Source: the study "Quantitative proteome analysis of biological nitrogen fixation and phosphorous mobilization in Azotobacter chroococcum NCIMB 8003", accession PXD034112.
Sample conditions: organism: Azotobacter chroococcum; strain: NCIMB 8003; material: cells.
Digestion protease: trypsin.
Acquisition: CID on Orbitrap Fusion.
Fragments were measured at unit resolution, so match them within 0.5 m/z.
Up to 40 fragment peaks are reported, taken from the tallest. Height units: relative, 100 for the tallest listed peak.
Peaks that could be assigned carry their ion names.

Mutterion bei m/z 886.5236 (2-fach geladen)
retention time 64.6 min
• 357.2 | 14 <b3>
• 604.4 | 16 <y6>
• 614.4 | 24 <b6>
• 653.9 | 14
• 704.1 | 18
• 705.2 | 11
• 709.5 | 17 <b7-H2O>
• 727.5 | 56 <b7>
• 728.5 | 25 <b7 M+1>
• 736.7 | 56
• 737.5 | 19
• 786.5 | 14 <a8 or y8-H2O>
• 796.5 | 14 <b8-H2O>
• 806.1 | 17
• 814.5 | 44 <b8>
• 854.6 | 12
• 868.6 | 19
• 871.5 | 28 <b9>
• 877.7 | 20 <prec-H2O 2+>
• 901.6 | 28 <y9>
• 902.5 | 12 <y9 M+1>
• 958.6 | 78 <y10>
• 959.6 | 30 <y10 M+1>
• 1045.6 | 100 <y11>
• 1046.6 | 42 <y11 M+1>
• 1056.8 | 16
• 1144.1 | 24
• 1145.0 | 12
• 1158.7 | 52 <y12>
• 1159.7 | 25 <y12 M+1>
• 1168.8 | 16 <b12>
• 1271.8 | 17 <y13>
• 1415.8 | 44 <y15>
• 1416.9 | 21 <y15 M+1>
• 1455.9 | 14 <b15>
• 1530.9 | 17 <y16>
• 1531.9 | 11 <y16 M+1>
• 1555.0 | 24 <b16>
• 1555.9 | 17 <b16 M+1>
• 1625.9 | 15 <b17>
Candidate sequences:
1. KLDGSLLSGPSLSSLVAK (confidence 99%)
PTMs: none; Elemental formula: C78H138N20O26; Monoisotopic mass: 1771.0091 Da; Mass error: +13.3 ppm; Intensity explained: 79%; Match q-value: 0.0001; Measured neutral mass: 1771.033 Da; Order taken from the database: K1-L2, G4-S5, P10-L12, S13-L15